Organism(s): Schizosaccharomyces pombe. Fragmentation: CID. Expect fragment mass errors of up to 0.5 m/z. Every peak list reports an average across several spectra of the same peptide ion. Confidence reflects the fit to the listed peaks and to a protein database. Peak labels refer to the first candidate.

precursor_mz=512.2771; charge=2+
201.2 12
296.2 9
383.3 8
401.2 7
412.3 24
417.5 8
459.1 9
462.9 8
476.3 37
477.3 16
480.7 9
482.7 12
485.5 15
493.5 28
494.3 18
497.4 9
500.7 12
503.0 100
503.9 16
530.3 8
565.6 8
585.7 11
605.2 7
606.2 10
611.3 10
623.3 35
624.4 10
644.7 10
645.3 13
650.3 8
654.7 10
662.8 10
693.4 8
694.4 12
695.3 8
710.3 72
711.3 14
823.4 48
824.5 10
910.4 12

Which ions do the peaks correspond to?
476.3 (y4); 623.3 (y5 +F); 710.3 (y6 +S); 823.4 (y7 +I); 412.3 (y7(2+)); 910.4 (y8 +S); 201.2 (b2 +LS); 401.2 (b4 +IS); 605.2 (y5-H2O); 693.4 (y6-NH3); 296.2 (b3-H2O); 383.3 (b4-H2O); 530.3 (b5-H2O); 503.0 (prec-H2O(2+)); 477.3 (y4+i); 624.4 (y5+i); 711.3 (y6+i); 824.5 (y7+i)

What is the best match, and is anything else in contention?
LSISFSQNK
Chance of being right: 99%

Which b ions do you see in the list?
b2 and b4.

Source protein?
Probable ubiquitin fusion degradation protein C12B10.01c (SPAC12B10.01c, Q10435), residues 815 to 823.

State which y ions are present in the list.
y4, y5, y6, y7 and y8.